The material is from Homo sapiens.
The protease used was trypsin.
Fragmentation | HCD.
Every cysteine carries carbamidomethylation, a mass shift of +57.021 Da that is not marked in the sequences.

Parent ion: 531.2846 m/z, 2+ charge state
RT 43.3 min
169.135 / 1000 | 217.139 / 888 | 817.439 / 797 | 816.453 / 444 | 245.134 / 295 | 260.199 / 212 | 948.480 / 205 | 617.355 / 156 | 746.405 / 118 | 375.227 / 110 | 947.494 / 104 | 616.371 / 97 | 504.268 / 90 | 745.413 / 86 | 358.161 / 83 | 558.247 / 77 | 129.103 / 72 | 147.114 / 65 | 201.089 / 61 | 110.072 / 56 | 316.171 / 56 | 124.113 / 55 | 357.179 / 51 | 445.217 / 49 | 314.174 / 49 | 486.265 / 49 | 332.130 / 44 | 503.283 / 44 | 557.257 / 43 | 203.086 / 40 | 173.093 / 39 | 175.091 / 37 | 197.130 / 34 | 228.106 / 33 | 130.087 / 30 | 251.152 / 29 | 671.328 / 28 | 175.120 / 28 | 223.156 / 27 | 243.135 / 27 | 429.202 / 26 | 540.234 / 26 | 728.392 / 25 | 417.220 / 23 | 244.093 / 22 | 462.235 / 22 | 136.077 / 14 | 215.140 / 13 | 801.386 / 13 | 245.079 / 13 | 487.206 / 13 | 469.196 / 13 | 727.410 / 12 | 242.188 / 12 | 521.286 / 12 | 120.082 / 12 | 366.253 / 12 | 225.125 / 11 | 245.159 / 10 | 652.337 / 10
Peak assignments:
| m/z | ion |
|---|---|
| 147.11 | y1 +K |
| 260.20 | y2 +L |
| 375.23 | y3 +D |
| 504.27 | y4 +Q(deam) |
| 617.36 | y5 +I |
| 746.41 | y6 +E |
| 817.44 | y7 +A |
| 948.48 | y8 +M |
| 245.13 | b2 +LM |
| 316.17 | b3 +A |
| 445.22 | b4 +E |
| 129.10 | y1-H2O |
| 130.09 | y1-NH3 |
| 242.19 | y2-H2O |
| 486.27 | y4-H2O |
| 728.39 | y6-H2O |
| 217.14 | a2 |
| 417.22 | a4 |
| 173.09 | int(AE-CO) |
| 175.09 | int(MA-CO) |
| 201.09 | int(AE) |
| 203.09 | int(MA) |
| 215.14 | int(EI-CO) |
| 225.13 | int(EI-H2O) |
| 243.14 | int(EI) |
| 245.08 | int(Q(deam)D) |
| 314.17 | int(AEI) |
| 332.13 | int(MAE) |
| 358.16 | int(IQ(deam)D) |
| 487.21 | int(EIQ(deam)D) |
Candidate sequences:
  LMAEIQ(deam)DLK: 0.98
Modified residues: deamidation on Q6; Molecular formula: C46H80N10O16S; Precursor mass error: +6.8 ppm; Matched intensity: 60%; Source protein: THO complex subunit 5 (THOC5, Q13769); Taxon: Homo sapiens; Precursor neutral mass: 1060.555 Da; Order taken from the database: none